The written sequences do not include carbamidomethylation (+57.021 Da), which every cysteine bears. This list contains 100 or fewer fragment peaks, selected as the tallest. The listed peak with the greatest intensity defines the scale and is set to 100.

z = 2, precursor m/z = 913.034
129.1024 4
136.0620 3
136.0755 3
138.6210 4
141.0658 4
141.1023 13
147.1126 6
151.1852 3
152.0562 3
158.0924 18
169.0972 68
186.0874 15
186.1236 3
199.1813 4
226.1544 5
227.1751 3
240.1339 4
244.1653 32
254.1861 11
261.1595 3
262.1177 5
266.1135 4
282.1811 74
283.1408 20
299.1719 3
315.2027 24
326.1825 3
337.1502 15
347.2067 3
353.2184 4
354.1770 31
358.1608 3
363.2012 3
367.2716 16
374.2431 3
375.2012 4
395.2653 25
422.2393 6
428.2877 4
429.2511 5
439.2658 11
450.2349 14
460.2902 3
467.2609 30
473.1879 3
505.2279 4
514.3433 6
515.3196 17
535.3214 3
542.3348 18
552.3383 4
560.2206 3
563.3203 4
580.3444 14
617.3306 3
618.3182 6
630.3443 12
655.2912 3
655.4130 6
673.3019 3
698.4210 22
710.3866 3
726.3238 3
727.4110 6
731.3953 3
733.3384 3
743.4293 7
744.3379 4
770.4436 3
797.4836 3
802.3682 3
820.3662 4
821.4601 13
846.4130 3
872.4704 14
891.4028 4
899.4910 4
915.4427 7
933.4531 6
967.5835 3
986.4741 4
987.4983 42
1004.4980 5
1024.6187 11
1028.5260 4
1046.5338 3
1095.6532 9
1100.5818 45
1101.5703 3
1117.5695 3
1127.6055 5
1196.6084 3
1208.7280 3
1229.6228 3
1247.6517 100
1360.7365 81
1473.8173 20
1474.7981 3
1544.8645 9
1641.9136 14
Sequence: GFGILELAGGLVPQGGLVK
Certainty: fairly high, 90%
PTMs: none; Formula: C85H141N21O23; Explained intensity: 7%; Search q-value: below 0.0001; From protein: Glutathione S-transferase (GST, D8LH91); Residues: 73-91; Taxon: Ectocarpus siliculosus; Precursor neutral mass: 1824.053 Da
Ion assignments: 698.4210 [y7], 1024.6187 [y11], 1095.6532 [y12], 147.1126 [y1], 262.1177 [b3], 375.2012 [b4], 129.1024 [y1-H2O], 347.2067 [a4], 617.3306 [b6], 1208.7280 [y13], 797.4836 [y8], 967.5835 [y10]

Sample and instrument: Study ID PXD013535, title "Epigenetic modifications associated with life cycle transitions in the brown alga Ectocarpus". The analysed material came from Ectocarpus siliculosus. Sample details: strain: Ec32; material: histones from isolated nuclei; extract: acid-extracted histones, SDS-PAGE gel band, protease digest. Digest: trypsin. Instrument used: Q Exactive HF-X. Fragmentation used: HCD.